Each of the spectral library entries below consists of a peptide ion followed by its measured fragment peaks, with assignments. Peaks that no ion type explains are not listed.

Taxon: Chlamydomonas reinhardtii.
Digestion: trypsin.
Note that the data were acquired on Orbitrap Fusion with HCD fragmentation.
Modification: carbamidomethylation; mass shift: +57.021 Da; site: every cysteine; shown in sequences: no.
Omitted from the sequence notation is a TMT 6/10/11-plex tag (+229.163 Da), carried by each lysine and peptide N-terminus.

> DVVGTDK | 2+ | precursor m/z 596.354
230.170,0.66 tag ion
345.196,0.38 b1+
376.276,0.67 y1+
416.270,0.13 a2+
444.264,0.33 b2+
491.301,0.05 y2+
515.338,0.05 a3+
543.336,0.30 b3+
587.349,1.00 prec-H2O++
592.352,0.08 y3+
600.359,0.06 b4+
649.373,0.36 y4+
701.404,0.09 b5+
748.442,0.34 y5+
816.429,0.55 b6+
847.514,0.25 y6+
Confidence: 0.99